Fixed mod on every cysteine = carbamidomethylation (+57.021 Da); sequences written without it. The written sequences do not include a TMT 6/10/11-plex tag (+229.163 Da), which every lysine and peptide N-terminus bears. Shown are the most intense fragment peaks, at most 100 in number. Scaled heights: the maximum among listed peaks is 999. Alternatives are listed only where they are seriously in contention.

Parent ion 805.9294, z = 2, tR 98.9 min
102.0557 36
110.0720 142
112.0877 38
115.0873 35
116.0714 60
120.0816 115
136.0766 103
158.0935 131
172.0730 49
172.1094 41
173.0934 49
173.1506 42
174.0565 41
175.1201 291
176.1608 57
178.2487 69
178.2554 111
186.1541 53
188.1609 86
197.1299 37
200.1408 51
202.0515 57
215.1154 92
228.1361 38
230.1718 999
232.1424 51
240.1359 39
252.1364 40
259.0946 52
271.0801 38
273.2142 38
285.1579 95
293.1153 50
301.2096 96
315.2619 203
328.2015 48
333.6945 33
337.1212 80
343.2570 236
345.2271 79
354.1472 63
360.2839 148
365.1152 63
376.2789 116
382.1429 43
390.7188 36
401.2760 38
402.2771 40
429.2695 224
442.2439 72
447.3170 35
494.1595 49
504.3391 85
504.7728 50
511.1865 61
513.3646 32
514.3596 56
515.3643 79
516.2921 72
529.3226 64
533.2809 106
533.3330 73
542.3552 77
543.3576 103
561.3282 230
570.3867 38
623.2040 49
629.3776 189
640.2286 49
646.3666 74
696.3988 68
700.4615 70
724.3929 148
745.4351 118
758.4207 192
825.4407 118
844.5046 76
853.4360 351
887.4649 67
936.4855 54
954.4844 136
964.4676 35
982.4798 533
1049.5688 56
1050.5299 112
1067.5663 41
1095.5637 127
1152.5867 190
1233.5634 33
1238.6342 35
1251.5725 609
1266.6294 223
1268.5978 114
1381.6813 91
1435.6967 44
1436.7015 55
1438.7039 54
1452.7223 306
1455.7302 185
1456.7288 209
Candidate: IW(+31.99)YEELGNLGR [90%]
Monoisotopic mass: 1609.8303 Da; Error: +8.6 ppm; Bond coverage: 10 of 10; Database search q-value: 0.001; Taxon: Desulfitobacterium hafniense; Residues the ladder does not order: none
Fragment ions: 175.1201 y1 | 232.1424 y2 | 345.2271 y3 | 516.2921 y5 | 629.3776 y6 | 758.4207 y7 | 887.4649 y8 | 1050.5299 y9 | 1268.5978 y10 | 343.2570 b1 | 561.3282 b2 | 724.3929 b3 | 853.4360 b4 | 982.4798 b5 | 1095.5637 b6 | 1152.5867 b7 | 1266.6294 b8 | 158.0935 y1-NH3 | 215.1154 y2-NH3 | 328.2015 y3-NH3 | 442.2439 y4-NH3 | 1251.5725 y10-NH3 | 964.4676 b5-H2O | 315.2619 a1 | 533.3330 a2 | 696.3988 a3 | 825.4407 a4 | 954.4844 a5 | 1067.5663 a6 | 1238.6342 a8 | 172.0730 internal GN | 200.1408 internal NL-CO | 228.1361 internal NL | 259.0946 internal EE | 285.1579 internal LGN | 293.1153 internal YE | 354.1472 internal W(+31.99)Y-CO | 382.1429 internal W(+31.99)Y | 511.1865 internal W(+31.99)YE | 640.2286 internal W(+31.99)YEE | 102.0557 imm(E) | 112.0877 imm(R-NH3) | 136.0766 imm(Y) | 230.1718 whole tag

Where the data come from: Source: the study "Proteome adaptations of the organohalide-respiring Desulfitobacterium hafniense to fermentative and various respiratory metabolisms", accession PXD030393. organism=Desulfitobacterium hafniense DCB-2. Sample conditions: strain: DCB-2; material: cells; extract: OFF-Gel peptide fraction; fraction: 01. Cleavage enzyme: trypsin. Acquisition: HCD on Orbitrap Fusion Lumos.